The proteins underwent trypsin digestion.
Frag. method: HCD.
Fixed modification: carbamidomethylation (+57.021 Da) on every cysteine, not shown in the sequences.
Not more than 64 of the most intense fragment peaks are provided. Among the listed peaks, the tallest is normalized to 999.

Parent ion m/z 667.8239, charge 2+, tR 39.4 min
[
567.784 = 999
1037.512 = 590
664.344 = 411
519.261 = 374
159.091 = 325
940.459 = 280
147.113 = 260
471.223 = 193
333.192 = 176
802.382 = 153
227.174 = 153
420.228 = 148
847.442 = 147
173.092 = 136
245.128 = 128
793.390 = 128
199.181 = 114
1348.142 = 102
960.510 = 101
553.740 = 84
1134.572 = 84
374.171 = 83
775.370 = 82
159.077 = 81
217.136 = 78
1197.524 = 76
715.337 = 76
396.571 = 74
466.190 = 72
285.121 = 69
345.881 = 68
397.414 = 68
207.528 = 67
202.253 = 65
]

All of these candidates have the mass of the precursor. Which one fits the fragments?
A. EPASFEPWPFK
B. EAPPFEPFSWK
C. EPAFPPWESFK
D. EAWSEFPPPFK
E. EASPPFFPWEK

Answer: B
Matched b and y ions per candidate: 3 for A, 10 for B, 4 for C, 3 for D and 3 for E.

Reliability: 99%
Explained peaks: 147.113: y1; 159.091: imm W; 173.092: a2; 217.136: int. PF-CO; 245.128: int. PF; 333.192: y2; 374.171: int. PFE; 420.228: y3; 471.223: int. PPFE; 519.261: y8²⁺; 567.784: y9²⁺; 664.344: y5; 775.370: y6-H2O; 793.390: y6; 940.459: y7; 1037.512: y8; 1134.572: y9